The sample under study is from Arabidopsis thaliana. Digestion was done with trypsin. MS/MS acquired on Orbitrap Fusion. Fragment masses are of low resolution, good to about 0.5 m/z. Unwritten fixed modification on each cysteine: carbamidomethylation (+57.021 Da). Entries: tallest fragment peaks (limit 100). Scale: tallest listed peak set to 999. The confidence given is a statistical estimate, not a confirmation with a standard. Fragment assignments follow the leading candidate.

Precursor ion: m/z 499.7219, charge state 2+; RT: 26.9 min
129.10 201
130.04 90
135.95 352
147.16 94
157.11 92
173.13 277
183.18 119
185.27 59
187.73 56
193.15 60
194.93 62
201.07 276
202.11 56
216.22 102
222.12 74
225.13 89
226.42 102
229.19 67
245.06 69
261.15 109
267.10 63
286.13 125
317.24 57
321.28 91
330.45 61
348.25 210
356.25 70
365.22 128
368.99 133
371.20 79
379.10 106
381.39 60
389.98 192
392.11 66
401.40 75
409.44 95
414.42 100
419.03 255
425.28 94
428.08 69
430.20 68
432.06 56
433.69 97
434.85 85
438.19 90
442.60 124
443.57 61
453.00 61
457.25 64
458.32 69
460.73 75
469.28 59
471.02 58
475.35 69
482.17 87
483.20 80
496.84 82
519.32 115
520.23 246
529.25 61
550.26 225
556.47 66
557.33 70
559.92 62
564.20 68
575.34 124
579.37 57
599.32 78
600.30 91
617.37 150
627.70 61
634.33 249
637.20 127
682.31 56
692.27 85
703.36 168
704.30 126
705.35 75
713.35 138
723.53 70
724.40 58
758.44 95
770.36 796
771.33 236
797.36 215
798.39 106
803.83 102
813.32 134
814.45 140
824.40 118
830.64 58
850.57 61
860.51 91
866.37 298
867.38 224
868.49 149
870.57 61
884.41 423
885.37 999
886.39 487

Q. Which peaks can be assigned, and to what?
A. 135.95 immonium Y | 157.11 y1-18 | 201.07 a2 | 229.19 b2 | 286.13 b3 | 550.26 y4 | 713.35 y5 | 770.36 y6 | 771.33 y6 iso1 | 824.40 b7 | 885.37 y7 | 886.39 y7 iso1

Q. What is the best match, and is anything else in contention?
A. IDGYCNTR (firm)

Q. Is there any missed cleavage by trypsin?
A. Zero.